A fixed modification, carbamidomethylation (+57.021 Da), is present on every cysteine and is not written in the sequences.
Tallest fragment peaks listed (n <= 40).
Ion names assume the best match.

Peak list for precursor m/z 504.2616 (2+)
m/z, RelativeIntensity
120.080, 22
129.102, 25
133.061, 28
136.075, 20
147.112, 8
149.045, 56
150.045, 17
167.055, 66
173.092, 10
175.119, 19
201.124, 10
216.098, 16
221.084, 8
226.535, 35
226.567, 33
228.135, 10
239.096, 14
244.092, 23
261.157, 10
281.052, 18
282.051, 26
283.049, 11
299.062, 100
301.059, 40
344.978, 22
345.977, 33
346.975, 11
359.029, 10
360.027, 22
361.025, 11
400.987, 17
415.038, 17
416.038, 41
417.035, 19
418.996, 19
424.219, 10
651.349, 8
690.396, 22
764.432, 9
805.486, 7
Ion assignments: 147.112 -> y1 +K | 261.157 -> y2 +N | 424.219 -> y3 +Y | 651.349 -> y5 +NI | 764.432 -> y6 +L | 244.092 -> b2 +DQ | 129.102 -> y1-H2O | 216.098 -> a2 | 136.075 -> imm(Y)
Suggested sequence: DQLNIYNK (confidence 0.90)
Modified residues: none; Calculated mass: 1006.5084 Da; Error: +0.3 ppm; Bond coverage: 5 of 7; Protein: Glycoside hydrolase family 5 domain-containing protein (FOMPIDRAFT_127526, S8EBG0); Precursor neutral mass: 1006.509 Da; Order taken from the database: D1-Q2, N4-I5

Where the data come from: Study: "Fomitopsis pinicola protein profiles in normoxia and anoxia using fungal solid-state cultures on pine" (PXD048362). The sample was sourced from Fomitopsis pinicola. Proteolysis was carried out with trypsin. The mass spectrometer used for acquisition was Orbitrap Exploris 480.